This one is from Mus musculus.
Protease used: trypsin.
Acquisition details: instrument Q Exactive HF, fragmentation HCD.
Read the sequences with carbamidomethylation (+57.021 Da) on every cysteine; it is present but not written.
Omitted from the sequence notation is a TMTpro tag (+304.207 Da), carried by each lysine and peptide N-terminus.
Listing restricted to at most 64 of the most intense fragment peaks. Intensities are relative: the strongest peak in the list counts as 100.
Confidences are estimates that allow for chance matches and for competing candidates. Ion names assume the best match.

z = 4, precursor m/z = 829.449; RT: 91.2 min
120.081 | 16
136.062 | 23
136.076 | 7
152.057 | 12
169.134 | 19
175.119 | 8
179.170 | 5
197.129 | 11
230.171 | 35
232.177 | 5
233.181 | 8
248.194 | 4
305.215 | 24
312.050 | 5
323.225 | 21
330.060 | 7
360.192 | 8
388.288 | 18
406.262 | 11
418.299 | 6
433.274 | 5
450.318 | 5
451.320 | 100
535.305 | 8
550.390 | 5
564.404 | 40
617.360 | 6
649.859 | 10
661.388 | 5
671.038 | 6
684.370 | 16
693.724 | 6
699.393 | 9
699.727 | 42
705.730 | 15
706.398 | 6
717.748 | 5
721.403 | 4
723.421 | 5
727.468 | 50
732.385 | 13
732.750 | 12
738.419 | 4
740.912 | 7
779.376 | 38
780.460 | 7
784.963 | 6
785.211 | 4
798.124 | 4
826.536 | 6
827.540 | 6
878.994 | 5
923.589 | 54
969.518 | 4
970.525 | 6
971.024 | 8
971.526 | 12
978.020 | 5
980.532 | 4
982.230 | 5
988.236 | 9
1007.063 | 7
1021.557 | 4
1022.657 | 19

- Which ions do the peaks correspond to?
  451.320 y1
564.404 y2
727.468 y3
826.536 y4
923.589 y5
1022.657 y6
617.360 y10(3+)
406.262 b1
535.305 b2
779.376 b4
649.859 b6(2+)
671.038 b9(3+)
684.370 b7-98(2+)
740.912 b8-98(2+)
169.134 internal-VP-28
197.129 internal-VP
360.192 internal-PVY
136.076 immonium Y
305.215 whole tag

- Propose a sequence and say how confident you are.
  {"TEEDSKS[Phospho]IKS[Phospho]DVPVYLK": "95%", "TEEDS[Phospho]KSIKS[Phospho]DVPVYLK": "5%"}

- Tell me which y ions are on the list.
  y1, y2, y3, y4, y5, y6 and y10.